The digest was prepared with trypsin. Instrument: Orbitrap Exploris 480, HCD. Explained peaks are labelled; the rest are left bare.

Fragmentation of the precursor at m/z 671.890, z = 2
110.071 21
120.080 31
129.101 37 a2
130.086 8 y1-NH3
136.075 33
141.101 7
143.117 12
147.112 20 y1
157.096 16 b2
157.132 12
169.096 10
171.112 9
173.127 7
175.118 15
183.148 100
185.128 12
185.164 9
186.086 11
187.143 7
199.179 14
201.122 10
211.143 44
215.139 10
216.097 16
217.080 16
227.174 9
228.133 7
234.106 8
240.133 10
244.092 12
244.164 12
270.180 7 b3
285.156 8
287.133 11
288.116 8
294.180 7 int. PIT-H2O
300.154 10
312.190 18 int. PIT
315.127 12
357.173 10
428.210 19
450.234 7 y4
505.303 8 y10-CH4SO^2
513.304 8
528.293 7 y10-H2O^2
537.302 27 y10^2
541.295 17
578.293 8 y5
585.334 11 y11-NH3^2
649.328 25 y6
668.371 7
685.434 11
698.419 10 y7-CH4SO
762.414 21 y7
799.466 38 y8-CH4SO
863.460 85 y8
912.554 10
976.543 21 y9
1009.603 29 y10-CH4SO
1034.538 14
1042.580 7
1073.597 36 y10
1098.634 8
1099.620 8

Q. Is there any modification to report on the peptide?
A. Yes. Modification(s): oxidation on M10.

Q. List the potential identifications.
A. VGLPITLAQM(+15.99)GVK
Match probability: 99%
Alternatives: none

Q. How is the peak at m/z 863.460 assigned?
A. The peak at m/z 863.460 is y8: the last 8 residues (TLAQMGVK), charge 1+.

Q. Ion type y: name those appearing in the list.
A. y1, y4, y5, y6, y7, y8, y9 and y10.